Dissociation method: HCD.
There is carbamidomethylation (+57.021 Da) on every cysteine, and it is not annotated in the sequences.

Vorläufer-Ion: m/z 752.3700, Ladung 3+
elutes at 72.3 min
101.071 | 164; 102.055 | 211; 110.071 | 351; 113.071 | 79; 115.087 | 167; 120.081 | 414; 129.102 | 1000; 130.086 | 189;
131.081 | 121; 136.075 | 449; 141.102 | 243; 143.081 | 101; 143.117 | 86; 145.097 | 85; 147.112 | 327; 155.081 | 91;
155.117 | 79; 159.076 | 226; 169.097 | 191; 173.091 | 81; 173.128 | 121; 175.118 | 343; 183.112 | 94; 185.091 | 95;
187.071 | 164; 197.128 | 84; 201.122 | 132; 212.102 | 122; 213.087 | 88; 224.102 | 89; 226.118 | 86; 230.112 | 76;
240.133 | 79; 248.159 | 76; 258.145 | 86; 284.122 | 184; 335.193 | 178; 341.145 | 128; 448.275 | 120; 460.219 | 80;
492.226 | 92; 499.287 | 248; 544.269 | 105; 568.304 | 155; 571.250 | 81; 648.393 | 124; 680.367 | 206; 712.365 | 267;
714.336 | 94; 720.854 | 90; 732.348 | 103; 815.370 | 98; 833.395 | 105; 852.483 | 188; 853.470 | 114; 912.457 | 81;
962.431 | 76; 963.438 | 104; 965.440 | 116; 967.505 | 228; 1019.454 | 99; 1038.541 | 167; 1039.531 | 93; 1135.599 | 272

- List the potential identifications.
  KAASADSTTEGTPADGFTVLSTK
P(correct): 99%

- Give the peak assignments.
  [(102.06, "imm E"), (120.08, "imm F"), (129.10, "y1-H2O"), (130.09, "y1-NH3"), (147.11, "y1"), (183.11, "b2-NH3"), (212.10, "int(AAS-H2O)"), (230.11, "int(AAS)"), (248.16, "y2"), (284.12, "int(PAD)"), (335.19, "y3"), (341.15, "int(PADG)"), (448.28, "y4"), (544.27, "b6"), (568.30, "y11++"), (648.39, "y6"), (714.34, "b8-H2O"), (732.35, "b8"), (833.40, "b9"), (852.48, "y8"), (962.43, "b10"), (967.51, "y9"), (1019.45, "b11"), (1038.54, "y10"), (1135.60, "y11")]

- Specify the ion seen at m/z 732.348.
  The peak at m/z 732.348 is b8: the first 8 residues (KAASADST), charge 1+.

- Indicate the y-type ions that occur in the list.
  y1, y2, y3, y4, y6, y8, y9, y10 and y11.